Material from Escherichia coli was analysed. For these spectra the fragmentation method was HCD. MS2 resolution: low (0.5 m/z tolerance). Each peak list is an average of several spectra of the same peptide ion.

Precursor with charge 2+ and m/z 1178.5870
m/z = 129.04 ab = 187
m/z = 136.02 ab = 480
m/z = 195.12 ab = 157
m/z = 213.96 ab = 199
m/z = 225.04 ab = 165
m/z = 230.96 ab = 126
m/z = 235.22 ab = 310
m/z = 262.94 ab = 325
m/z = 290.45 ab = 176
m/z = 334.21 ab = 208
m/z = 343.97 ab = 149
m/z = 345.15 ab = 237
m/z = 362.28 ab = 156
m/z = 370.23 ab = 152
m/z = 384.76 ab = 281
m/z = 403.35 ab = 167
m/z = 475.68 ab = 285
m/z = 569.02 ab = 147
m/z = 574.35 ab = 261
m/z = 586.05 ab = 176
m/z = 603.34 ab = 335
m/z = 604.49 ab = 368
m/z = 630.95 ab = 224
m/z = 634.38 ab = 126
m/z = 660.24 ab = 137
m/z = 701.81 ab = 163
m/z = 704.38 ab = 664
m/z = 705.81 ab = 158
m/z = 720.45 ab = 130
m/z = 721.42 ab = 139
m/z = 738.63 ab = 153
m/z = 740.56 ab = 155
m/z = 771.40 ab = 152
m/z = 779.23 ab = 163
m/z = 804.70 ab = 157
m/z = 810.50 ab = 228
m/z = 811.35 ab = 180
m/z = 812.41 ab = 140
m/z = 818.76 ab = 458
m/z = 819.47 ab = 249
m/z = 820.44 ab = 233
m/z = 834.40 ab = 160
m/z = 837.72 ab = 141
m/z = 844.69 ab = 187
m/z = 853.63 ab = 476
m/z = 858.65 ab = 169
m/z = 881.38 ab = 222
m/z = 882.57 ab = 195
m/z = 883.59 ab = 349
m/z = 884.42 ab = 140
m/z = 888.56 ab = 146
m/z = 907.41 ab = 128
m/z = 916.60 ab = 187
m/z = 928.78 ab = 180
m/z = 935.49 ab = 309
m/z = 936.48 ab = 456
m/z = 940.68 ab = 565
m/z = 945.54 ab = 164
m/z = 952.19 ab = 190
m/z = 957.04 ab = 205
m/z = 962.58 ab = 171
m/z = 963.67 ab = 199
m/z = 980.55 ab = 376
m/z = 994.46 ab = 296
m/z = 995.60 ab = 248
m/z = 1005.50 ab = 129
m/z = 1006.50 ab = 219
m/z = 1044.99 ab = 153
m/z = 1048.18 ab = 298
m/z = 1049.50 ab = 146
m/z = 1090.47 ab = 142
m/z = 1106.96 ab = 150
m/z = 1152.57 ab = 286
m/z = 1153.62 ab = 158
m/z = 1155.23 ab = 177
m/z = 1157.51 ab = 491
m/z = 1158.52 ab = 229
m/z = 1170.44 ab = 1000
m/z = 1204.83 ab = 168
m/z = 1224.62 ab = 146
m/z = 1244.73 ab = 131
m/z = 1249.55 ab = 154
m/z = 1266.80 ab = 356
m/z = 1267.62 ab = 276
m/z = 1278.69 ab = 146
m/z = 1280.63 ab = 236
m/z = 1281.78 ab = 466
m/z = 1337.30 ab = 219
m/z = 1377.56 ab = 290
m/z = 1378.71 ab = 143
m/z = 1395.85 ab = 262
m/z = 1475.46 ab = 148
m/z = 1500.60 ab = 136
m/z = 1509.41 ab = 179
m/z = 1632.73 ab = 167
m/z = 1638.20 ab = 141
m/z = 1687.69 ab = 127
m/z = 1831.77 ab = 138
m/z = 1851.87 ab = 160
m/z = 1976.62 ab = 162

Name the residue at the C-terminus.
K, lysine.

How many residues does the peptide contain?
20 amino acid residues.

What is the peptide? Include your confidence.
YVVDDEKLQNFSVDTQLQSK (very high)

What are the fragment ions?
1170.44 (p-NH3(2+)) | 704.38 (y6) | 940.68 (y16(2+)) | 818.76 (y14(2+)) | 1266.80 (y11) | 603.34 (y5) | 262.94 (b2) | 235.22 (a2) | 1377.56 (y12-NH3) | 1152.57 (y10) | 1267.62 (y11 isotope) | 574.35 (b5-H2O) | 819.47 (y7) | 345.15 (y3-NH3 or b3-NH3) | 334.21 (a3) | 129.04 (y1-H2O) | 962.58 (b8) | 945.54 (b8-NH3) | 1153.62 (y10 isotope) | 362.28 (y3 or b3) | 1249.55 (y11-NH3) | 1378.71 (y12-NH3 isotope) | 1090.47 (b9) | 721.42 (b6) | 1005.50 (y9)